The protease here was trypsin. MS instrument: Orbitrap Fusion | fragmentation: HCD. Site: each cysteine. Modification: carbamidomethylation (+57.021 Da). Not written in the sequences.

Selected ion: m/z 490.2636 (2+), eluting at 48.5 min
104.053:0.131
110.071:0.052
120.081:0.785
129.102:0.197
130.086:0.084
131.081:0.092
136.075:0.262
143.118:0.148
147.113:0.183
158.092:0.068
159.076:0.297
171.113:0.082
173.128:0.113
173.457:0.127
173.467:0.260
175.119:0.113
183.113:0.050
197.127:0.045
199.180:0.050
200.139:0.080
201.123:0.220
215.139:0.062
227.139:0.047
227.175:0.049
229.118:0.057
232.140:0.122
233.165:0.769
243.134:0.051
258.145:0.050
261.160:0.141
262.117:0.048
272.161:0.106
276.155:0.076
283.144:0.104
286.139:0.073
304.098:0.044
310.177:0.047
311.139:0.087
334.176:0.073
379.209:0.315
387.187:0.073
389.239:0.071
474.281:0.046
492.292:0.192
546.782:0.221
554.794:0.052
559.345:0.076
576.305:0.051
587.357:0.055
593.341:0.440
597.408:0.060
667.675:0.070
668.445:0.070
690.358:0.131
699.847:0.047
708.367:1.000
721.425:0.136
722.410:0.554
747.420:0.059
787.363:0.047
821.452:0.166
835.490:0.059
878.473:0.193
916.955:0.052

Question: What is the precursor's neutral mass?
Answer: Result 978.513 Da; calc: (m/z − 1.00728) × 2.

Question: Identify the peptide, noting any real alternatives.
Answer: TGIDTLFGR, near certain, 99%

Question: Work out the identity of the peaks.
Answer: 708.367 y6, 120.081 Imm-F, 233.165 int LF-CO, 593.341 y5, 379.209 y3, 159.076 b2, 201.123 int ID-CO, 878.473 y8, 492.292 y4, 821.452 y7, 143.118 int GI-CO, 261.160 int LF, 690.358 y6-H2O, 232.140 y2, 175.119 y1, 272.161 b3, 131.081 a2, 171.113 int GI, 387.187 b4, 286.139 int GID, 158.092 y1-NH3, 215.139 int TL, 229.118 int ID, 474.281 y4-H2O, 197.127 int TL-H2O

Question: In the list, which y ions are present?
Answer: y1, y2, y3, y4, y5, y6, y7 and y8.

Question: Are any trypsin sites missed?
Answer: Zero.